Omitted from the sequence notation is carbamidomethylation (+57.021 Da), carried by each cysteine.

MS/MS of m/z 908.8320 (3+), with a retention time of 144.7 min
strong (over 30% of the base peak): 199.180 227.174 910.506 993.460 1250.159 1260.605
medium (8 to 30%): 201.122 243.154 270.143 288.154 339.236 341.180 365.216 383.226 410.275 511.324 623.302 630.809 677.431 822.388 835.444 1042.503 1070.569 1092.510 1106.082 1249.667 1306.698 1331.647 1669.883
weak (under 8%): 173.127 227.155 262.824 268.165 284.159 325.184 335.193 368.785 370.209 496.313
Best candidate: LISSLAANLATPIKAPAVGNGAASSNTSK - probable
Error: -2.8 ppm; Bonds covered: 11 of 28; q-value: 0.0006; Neutral mass: 2723.474 Da
Assigned peaks:
173.13: internal IS-CO
199.18: a2
201.12: internal IS
227.17: b2
268.17: internal PAV
270.14: internal ATP
288.15: internal ISS
325.18: internal PAVG
335.19: y3
339.24: internal PIK
370.21: internal LAAN
383.23: b4-H2O
410.28: internal PIKA
496.31: b5-H2O
623.30: y6
630.81: y14++
822.39: y9
835.44: y18++
993.46: y11
1070.57: y23++
1092.51: y12
1106.08: y24++
1249.67: y27++
1260.61: y14
1331.65: y15
1669.88: y18

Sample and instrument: Recorded for this sample: organism: Trichodesmium; material: colonies of mixed morphology; setting: open ocean surface, subtropical Atlantic; extract: SDS protein extract, tryptic digest. Protease used: trypsin. The instrument was Q Exactive HF.